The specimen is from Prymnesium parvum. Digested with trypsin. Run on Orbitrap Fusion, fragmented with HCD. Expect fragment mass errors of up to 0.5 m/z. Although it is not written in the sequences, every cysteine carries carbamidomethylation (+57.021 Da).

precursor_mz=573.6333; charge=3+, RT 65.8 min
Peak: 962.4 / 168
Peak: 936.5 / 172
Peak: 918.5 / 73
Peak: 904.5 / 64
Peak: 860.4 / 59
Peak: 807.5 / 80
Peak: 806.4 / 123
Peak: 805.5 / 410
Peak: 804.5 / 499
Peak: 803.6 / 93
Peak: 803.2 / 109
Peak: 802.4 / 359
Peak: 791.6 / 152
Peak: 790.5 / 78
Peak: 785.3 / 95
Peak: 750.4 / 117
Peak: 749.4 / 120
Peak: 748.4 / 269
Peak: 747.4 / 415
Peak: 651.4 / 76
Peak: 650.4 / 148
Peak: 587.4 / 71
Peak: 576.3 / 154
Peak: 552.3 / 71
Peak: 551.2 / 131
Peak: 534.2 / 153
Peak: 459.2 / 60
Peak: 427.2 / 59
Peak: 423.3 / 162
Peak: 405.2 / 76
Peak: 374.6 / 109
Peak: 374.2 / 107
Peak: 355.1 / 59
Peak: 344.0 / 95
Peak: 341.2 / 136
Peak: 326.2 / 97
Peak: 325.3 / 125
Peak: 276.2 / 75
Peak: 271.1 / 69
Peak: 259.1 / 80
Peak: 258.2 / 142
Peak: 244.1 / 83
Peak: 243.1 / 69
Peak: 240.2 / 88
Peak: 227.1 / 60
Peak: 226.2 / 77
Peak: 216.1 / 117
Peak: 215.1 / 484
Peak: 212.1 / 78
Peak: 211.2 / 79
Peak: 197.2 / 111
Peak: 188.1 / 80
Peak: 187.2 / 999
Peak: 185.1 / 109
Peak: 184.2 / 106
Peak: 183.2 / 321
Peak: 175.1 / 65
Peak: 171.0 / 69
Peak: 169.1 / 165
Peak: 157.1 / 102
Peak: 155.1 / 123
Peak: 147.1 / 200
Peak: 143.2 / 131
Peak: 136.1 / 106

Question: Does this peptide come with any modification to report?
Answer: No modification to report.

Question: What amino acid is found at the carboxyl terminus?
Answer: K, that is, lysine.

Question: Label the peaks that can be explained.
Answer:
y1 147.1
a2 187.2
b2-H2O 197.2
b2 215.1
y2-H2O 258.2
y2 276.2
y3-H2O 405.2
y3 423.3
y4 551.2
b5 587.4
y5 650.4
y5+i 651.4
y6 747.4
b7 802.4
y7 804.5

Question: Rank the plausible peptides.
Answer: TLEKDTNIGPVQFEK (99%)